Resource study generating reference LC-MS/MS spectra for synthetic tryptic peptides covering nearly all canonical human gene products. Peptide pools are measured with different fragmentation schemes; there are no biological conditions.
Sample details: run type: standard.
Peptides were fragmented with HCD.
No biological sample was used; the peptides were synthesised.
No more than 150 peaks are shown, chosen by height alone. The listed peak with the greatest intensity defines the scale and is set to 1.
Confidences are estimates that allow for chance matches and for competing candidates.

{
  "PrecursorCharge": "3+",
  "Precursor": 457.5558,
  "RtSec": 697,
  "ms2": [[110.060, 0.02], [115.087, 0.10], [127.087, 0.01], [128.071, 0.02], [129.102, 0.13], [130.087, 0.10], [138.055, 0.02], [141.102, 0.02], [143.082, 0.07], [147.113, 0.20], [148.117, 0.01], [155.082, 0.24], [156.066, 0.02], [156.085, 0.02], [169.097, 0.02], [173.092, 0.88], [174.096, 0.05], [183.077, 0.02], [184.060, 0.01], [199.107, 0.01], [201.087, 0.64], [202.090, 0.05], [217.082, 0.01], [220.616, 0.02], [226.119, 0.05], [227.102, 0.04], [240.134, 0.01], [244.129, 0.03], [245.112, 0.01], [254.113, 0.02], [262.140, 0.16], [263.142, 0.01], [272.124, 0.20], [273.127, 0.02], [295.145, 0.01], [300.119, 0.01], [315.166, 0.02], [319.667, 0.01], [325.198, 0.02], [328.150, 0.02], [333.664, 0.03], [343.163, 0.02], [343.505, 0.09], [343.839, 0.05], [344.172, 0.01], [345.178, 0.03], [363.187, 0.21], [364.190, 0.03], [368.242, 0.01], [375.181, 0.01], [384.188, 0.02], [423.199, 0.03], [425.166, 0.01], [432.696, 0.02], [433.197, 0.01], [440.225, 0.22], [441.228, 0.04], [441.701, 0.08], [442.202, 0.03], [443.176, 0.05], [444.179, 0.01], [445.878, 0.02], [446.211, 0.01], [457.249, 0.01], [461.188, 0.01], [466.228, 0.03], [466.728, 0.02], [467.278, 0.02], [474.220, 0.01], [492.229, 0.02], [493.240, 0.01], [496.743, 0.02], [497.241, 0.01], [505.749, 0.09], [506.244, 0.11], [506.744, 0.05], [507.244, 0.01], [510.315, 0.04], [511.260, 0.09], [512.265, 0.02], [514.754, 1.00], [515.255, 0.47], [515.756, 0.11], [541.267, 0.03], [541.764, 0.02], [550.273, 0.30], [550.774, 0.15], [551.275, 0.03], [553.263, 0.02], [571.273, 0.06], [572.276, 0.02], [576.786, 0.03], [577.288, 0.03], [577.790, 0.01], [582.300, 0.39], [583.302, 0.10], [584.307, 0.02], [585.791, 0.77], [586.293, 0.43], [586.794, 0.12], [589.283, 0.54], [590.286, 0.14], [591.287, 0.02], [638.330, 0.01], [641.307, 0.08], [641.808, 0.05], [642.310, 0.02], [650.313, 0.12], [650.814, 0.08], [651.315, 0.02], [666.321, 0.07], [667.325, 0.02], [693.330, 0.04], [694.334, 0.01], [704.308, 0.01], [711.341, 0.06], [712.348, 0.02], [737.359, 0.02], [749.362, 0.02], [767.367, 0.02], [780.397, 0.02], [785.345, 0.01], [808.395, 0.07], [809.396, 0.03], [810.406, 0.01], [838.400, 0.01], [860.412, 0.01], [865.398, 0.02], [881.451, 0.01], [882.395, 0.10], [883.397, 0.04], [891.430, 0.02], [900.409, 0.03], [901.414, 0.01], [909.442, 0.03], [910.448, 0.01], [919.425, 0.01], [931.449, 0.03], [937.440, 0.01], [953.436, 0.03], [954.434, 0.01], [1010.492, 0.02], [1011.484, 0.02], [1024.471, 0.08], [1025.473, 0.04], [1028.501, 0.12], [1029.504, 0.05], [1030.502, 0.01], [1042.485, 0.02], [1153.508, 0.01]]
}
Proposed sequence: AEAAPARDPETDK (prob. 0.99)
Molecular formula: C56H91N17O23
Calculated monoisotopic mass: 1369.6474 Da
Matched intensity: 78%
Cleavages seen: 12 of 12
Measured neutral mass: 1369.646 Da
Order not shown by the fragments: none
What each peak is: y1 147.11, y2 262.14, y3 363.19, y4 492.23, y5 589.28, y5++ 295.15, y6 704.31, y7 860.41, y8 931.45, y8++ 466.23, y9 1028.50, y9++ 514.75, y10++ 550.27, y11++ 585.79, y12++ 650.31, b2 201.09, b3 272.12, b4 343.16, y1-H2O 129.10, y1-NH3 130.09, y2-NH3 245.11, y3-H2O 345.18, y4-H2O 474.22, y5-H2O 571.27, y9-H2O 1010.49, y9-H2O++ 505.75, y9-NH3++ 506.24, y10-H2O++ 541.27, y11-H2O++ 576.79, y12-H2O++ 641.31, b2-H2O 183.08, b3-H2O 254.11, b6-H2O 493.24, a2 173.09, a3 244.13, a4 315.17, internal AA-CO 115.09, internal AP-CO 141.10, internal AA 143.08, internal AP 169.10, internal PE-CO 199.11, internal TD 217.08, internal PE 227.10, internal AAP 240.13, internal PAR 325.20, internal PET 328.15, internal PARD 440.23, internal DPET 443.18, internal PARDPE 666.32, y1 isotope 148.12, a2 isotope 174.10, b2 isotope 202.09, y2 isotope 263.14, b3 isotope 273.13, y3 isotope 364.19, internal PARD isotope 441.23, internal DPET isotope 444.18, y8++ isotope 466.73, y9-NH3++ isotope 506.74, y9-NH3++ 2nd isotope 507.24, y9++ isotope 515.26, y9++ 2nd isotope 515.76, y10-H2O++ isotope 541.76, y10++ isotope 550.77, y10++ 2nd isotope 551.28, y5-H2O isotope 572.28, y11-H2O++ isotope 577.29, y11-H2O++ 2nd isotope 577.79, y11++ isotope 586.29, y11++ 2nd isotope 586.79, y5 isotope 590.29, y5 2nd isotope 591.29, y12-H2O++ isotope 641.81, y12-H2O++ 2nd isotope 642.31, y12++ isotope 650.81, y12++ 2nd isotope 651.32, internal PARDPE isotope 667.33, y9 isotope 1029.50, y9 2nd isotope 1030.50